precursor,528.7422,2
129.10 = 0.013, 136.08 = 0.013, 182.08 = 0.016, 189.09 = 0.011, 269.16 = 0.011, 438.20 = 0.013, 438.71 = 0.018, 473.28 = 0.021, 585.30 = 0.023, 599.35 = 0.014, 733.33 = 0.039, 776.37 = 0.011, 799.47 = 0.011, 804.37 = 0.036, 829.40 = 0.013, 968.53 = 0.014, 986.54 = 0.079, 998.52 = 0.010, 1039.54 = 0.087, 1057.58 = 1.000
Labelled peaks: y1 (182.08), b6 (733.33), b7 (804.37), b8^2+ (438.20), a2 (189.09), a7 (776.37), immonium Y (136.08)
Rank 1: SELHEHAAY
Estimated probability: 90%
Elemental formula: C46H65N13O16 | Error: +2.5 ppm | Explained intensity: 10% | Cleavages seen: 3 of 8 | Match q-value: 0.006 | Observed mass: 1055.470 Da | Order not fixed by the main ion series: S1-H6

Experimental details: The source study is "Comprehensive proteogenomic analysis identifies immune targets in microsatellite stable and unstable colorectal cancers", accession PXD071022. Species sampled: Homo sapiens. Sample details: material: primary tumor tissue (colon); clinical group: colorectal signet ring cell carcinoma; extract: HLA class I peptides (W6/32 immunoprecipitation). Digestion protocol: none (no protease). Measured on Orbitrap Ascend.